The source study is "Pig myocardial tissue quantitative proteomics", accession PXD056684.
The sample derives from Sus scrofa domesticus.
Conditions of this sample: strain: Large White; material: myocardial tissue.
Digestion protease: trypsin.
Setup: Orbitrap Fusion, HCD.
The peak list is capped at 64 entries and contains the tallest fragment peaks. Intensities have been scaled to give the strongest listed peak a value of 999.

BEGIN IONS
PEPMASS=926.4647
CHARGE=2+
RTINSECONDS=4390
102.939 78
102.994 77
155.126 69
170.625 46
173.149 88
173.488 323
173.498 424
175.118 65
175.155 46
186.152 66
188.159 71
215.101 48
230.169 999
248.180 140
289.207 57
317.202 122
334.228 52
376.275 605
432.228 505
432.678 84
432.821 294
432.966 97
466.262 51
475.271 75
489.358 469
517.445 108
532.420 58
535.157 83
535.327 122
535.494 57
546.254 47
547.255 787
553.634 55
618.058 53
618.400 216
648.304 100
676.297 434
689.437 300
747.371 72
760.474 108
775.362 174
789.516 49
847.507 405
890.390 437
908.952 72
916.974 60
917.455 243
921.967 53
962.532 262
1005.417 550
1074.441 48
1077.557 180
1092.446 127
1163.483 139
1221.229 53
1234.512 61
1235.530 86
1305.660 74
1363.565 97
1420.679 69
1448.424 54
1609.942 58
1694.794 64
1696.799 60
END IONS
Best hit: (+229.16)-SDDEVDDSAAELK(+229.16), confident, 99%
Mods: a TMT 6/10/11-plex tag on the N-terminus and a TMT 6/10/11-plex tag on K13
Monoisotopic mass: 1850.9151 Da
Mass error: -0.1 ppm
Observed mass: 1850.915 Da
Fragment assignments: cleaved tag at 230.169, b(3) at 547.255, y(1) at 376.275, b(7) at 1005.417, b(2) at 432.228, y(2) at 489.358, b(6) at 890.390, b(4) at 676.297, y(6) at 847.507, y(4) at 689.437, y(7) at 962.532, precursor-18^2 at 917.455, y(3) at 618.400, y(8) at 1077.557, b(5) at 775.362, b(9) at 1163.483, b(8) at 1092.446, b(1) at 317.202, y(5) at 760.474, a(4) at 648.304, b(11) at 1363.565, y(10) at 1305.660, a(5) at 747.371, b(10) at 1234.512, a(1) at 289.207, b(8)-18 at 1074.441, internal VD at 215.101